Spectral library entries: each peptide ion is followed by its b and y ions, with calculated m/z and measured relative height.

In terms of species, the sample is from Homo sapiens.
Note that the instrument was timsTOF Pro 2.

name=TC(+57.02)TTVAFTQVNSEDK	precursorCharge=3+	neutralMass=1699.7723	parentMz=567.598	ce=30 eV
262.1397	0.30 "y2"
460.7196	0.35 "y8^2+"
464.1810	0.36 "b4"
478.2144	0.03 "y4"
534.2538	0.34 "y9^2+"
563.2494	0.25 "b5"
592.2573	1.00 "y5"
634.2865	0.35 "b6"
691.3257	0.79 "y6"
781.3549	0.13 "b7"
819.3843	0.48 "y7"
920.4319	0.07 "y8"
1067.5004	0.31 "y9"
1138.5375	0.15 "y10"
$$$$

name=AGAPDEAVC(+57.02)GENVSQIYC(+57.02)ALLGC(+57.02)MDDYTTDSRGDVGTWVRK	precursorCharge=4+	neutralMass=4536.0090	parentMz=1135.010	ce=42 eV
871.3615	0.50 "b9"
985.9637	1.00 "y17^2+"
1051.4840	0.67 "y18^2+"
1057.4255	0.51 "b11"
1160.0100	0.88 "y20^2+"
1470.1597	0.83 "y25^2+"
$$$$

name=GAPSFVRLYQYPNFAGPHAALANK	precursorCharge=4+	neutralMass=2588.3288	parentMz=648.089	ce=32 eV
332.1928	0.29 "y3"
411.2350	0.43 "y8^2+"
460.2191	0.47 "b5"
475.2643	0.62 "y10^2+"
496.2716	0.63 "b9^2+"
516.3140	0.92 "y5"
548.7985	0.06 "y11^2+"
587.3511	0.42 "y6"
605.8200	1.00 "y12^2+"
641.8326	0.37 "b11^2+"
654.3464	0.30 "y13^2+"
715.3886	0.41 "b7"
724.4100	0.44 "y7"
735.8781	0.53 "y14^2+"
821.4628	0.41 "y8"
878.4843	0.44 "y9"
881.4390	0.45 "y16^2+"
933.4703	0.14 "b17^2+"
937.9810	0.51 "y17^2+"
949.5214	0.33 "y10"
991.5359	0.21 "b9"
1065.5658	0.36 "y19^2+"
1096.5898	0.19 "y11"
1119.5946	0.25 "b10"
1182.6160	0.31 "y21^2+"
1210.6327	0.44 "y12"
1307.6855	0.32 "y13"
$$$$

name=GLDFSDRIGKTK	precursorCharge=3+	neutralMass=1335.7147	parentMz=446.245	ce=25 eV
452.7642	0.37 "y8^2+"
526.2984	0.44 "y9^2+"
583.8118	1.00 "y10^2+"
702.4621	0.39 "y6"
791.3682	0.14 "b7"
817.4890	0.32 "y7"
1051.5895	0.04 "y9"
$$$$

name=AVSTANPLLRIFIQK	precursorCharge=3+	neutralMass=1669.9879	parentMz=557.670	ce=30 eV
258.1448	0.21 "b3"
275.1714	0.15 "y2"
388.2554	0.10 "y3"
515.8422	0.16 "y8^2+"
535.3239	0.16 "y4"
564.3686	0.45 "y9^2+"
621.3901	0.21 "y10^2+"
648.4079	0.22 "y5"
656.9086	0.45 "y11^2+"
707.4324	0.21 "y12^2+"
750.9485	1.00 "y13^2+"
804.5090	0.10 "y6"
917.5931	0.10 "y7"
1030.6771	0.18 "y8"
1127.7300	0.17 "y9"
1241.7728	0.06 "y10"
1312.8099	0.04 "y11"
$$$$

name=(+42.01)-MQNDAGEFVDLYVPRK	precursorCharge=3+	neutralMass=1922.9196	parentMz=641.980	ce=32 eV
302.1169	0.74 "b2"
331.7029	0.59 "y5^2+"
400.2667	0.26 "y3"
445.7584	0.85 "y7^2+"
499.3351	0.42 "y4"
568.8268	0.89 "y9^2+"
602.2239	0.56 "b5"
661.8588	0.98 "y11^2+"
662.3984	0.51 "y5"
697.3774	0.84 "y12^2+"
754.8908	0.84 "y13^2+"
775.4825	0.74 "y6"
811.9123	0.50 "y14^2+"
875.9416	0.62 "y15^2+"
890.5094	1.00 "y7"
989.5778	0.19 "y8"
1136.6462	0.31 "y9"
$$$$

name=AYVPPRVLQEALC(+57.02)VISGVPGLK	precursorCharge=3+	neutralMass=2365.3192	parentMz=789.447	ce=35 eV
334.1761	0.31 "b3"
392.2292	0.04 "b7^2+"
414.2711	1.00 "y4"
431.2289	0.36 "b4"
515.2917	0.52 "y10^2+"
528.2817	0.38 "b5"
570.3610	0.58 "y6"
577.3218	0.49 "b10^2+"
612.8404	0.24 "b11^2+"
657.3930	0.52 "y7"
669.3824	0.53 "b12^2+"
749.3978	0.41 "b13^2+"
770.4771	0.58 "y8"
783.4512	0.49 "b7"
798.9319	0.39 "b14^2+"
855.4740	0.33 "b15^2+"
869.5455	0.68 "y9"
896.5353	0.33 "b8"
898.9900	0.29 "b16^2+"
927.5007	0.31 "b17^2+"
968.5560	0.21 "y18^2+"
977.0350	0.51 "b18^2+"
1017.0825	0.72 "y19^2+"
1024.5939	0.31 "b9"
1029.5762	0.28 "y10"
1110.6141	0.23 "b21^2+"
1142.6602	0.04 "y11"
1153.6365	0.29 "b10"
1224.6736	0.33 "b11"
1337.7576	0.04 "b12"
1342.7399	0.33 "y13"
$$$$

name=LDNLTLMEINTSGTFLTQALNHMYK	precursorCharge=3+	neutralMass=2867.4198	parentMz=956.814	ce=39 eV
343.1612	0.77 "b3"
456.2453	0.75 "b4"
553.2766	1.00 "y9^2+"
557.2930	0.58 "b5"
670.3770	0.50 "b6"
683.3528	0.36 "y11^2+"
801.4175	0.71 "b7"
805.4025	0.30 "y6"
805.9034	0.59 "y14^2+"
856.4272	0.51 "y15^2+"
876.4396	0.33 "y7"
913.4487	0.71 "y16^2+"
930.4601	0.31 "b8"
969.9907	0.91 "y17^2+"
1004.4982	0.37 "y8"
1034.5121	0.71 "y18^2+"
1043.5442	0.40 "b9"
1100.0322	0.98 "y19^2+"
1105.5459	0.48 "y9"
1156.5743	0.64 "y20^2+"
1157.5870	0.57 "b10"
1207.0981	0.72 "y21^2+"
1263.6401	0.72 "y22^2+"
1610.7996	0.14 "y14"
$$$$

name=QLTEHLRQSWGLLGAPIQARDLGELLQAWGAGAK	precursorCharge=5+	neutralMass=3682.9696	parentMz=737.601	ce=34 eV
275.1714	0.65 "y3"
330.6768	0.04 "y7^2+"
346.2085	0.29 "y4"
403.2299	0.56 "y5"
451.2481	0.90 "y9^2+"
472.2402	0.44 "b4"
547.2911	0.51 "b9^2+"
572.3115	0.46 "y11^2+"
589.3093	1.00 "y6"
609.2991	0.29 "b5"
640.3307	0.29 "b10^2+"
660.3464	0.44 "y7"
668.8415	0.90 "b11^2+"
722.3832	0.37 "b6"
725.3835	0.40 "b12^2+"
781.9255	0.70 "b13^2+"
788.4050	0.90 "y8"
810.4363	0.32 "b14^2+"
828.4468	0.42 "y16^2+"
845.9548	0.56 "b15^2+"
878.4843	0.18 "b7"
892.4761	0.45 "y17^2+"
894.4812	0.26 "b16^2+"
901.4890	0.33 "y9"
949.0181	0.46 "y18^2+"
951.0233	0.32 "b17^2+"
997.5446	0.28 "y19^2+"
1006.5428	0.22 "b8"
1014.5731	0.49 "y10"
1015.0526	0.40 "b18^2+"
1050.5710	0.06 "b19^2+"
1093.5748	0.21 "b9"
1118.1158	0.33 "y22^2+"
1335.7092	0.27 "b24^2+"
1336.6757	0.44 "b11"
1392.2512	0.27 "b25^2+"
1449.7598	0.19 "b12"
1562.8438	0.21 "b13"
$$$$

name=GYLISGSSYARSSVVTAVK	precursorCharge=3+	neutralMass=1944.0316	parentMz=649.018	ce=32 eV
317.2183	0.16 "y3"
334.1761	0.23 "b3"
509.3062	0.29 "y10^2+"
517.3344	0.17 "y5"
590.8379	0.28 "y11^2+"
634.3539	0.16 "y12^2+"
706.3806	0.50 "y14^2+"
749.8966	1.00 "y15^2+"
790.4669	0.20 "y8"
806.4387	0.49 "y16^2+"
862.9807	0.48 "y17^2+"
1017.6051	0.26 "y10"
1242.6113	0.13 "b12"
$$$$

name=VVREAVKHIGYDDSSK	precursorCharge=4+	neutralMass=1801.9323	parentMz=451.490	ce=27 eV
436.2038	0.64 "y4"
511.2329	0.42 "y9^2+"
516.8193	1.00 "b9^2+"
545.3300	0.76 "b10^2+"
551.2308	0.79 "y5"
555.3250	0.45 "b5"
684.3751	0.39 "b12^2+"
714.2941	0.92 "y6"
771.3156	0.76 "y7"
782.4883	0.38 "b7"
785.4046	0.73 "b14^2+"
884.3996	0.72 "y8"
919.5472	0.96 "b8"
$$$$